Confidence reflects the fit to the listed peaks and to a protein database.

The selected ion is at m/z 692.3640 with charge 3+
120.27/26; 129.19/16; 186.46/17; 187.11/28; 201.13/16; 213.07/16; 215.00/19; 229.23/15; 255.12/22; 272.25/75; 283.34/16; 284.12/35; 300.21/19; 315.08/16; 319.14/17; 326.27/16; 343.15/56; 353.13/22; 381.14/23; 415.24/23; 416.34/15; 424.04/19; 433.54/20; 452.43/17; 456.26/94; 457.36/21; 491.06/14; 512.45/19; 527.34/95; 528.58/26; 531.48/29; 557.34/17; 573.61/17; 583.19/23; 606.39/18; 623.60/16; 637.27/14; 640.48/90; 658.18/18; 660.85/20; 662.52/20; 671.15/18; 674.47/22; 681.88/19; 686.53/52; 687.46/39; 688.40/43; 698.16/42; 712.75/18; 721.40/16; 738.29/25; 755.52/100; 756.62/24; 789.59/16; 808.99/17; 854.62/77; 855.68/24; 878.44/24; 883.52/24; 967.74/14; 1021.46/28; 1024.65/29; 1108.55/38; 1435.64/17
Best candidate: GELDPADPANAGIVDIALAPR
Match probability: 99%
Other candidates: none found
Modifications: none; Elemental formula: C90H147N25O31; Theoretical neutral mass: 2074.0695 Da; Explained intensity: 52%; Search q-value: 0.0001; Residues whose order the peaks leave open: G1-E2, P5-A6, D7-N10, P20-R21
Assignments: 272.25 [y2] | 343.15 [y3] | 456.26 [y4] | 527.34 [y5] | 640.48 [y6] | 755.52 [y7] | 854.62 [y8] | 967.74 [y9] | 1024.65 [y10] | 187.11 [b2] | 300.21 [b3] | 415.24 [b4] | 583.19 [b6] | 491.06 [b10++] | 1108.55 [b12] | 660.85 [b14++] | 1435.64 [b15] | 326.27 [y3-NH3] | 686.53 [p-H2O+++] | 457.36 [y4 isotope] | 756.62 [y7 isotope] | 855.68 [y8 isotope]

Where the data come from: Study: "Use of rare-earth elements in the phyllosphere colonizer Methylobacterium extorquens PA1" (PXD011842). Species sampled: Methylorubrum extorquens PA1. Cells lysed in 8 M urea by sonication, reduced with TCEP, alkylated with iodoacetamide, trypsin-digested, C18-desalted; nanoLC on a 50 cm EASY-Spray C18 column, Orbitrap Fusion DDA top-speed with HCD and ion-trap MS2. Sample details: strain: PA1; material: bacterial cells; setting: in planta (Arabidopsis thaliana phyllosphere). enzyme=trypsin. The instrument in this experiment was Orbitrap Fusion; ions were fragmented by HCD. Fragment tolerance: 0.5 m/z.